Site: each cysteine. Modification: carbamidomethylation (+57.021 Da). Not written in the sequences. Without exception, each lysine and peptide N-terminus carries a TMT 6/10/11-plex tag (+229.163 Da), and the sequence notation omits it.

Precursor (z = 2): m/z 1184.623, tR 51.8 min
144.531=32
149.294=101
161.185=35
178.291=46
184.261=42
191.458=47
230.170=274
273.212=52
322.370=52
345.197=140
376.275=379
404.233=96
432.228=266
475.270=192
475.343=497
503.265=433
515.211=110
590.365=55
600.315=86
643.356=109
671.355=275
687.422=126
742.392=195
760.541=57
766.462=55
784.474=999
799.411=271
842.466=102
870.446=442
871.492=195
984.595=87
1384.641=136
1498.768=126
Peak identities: 230.170 -> intact tag, 345.197 -> b1, 376.275 -> y1, 404.233 -> a2, 432.228 -> b2, 475.270 -> a3, 475.343 -> y2, 503.265 -> b3, 515.211 -> int(PSSQD), 590.365 -> y3, 600.315 -> b4, 643.356 -> a5, 671.355 -> b5, 687.422 -> y4, 742.392 -> b6, 766.462 -> y5-H2O, 784.474 -> y5, 799.411 -> b7, 870.446 -> b8, 984.595 -> y7, 1384.641 -> b13
Best candidate: DSAPAAGAPSSQDLSPPDVK 99%
Mods: only the fixed ones
Formula: C96[13C]8H168N24[15N]2O36
Species: Mus musculus

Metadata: The study's record names Homo sapiens and Mus musculus. Conditions of this sample: method: TMT isobaric labelling, high pH reversed-phase fractionation, nanoLC-MS/MS DDA; fraction: fraction 7. Digested with trypsin. Which fragmentation method? HCD.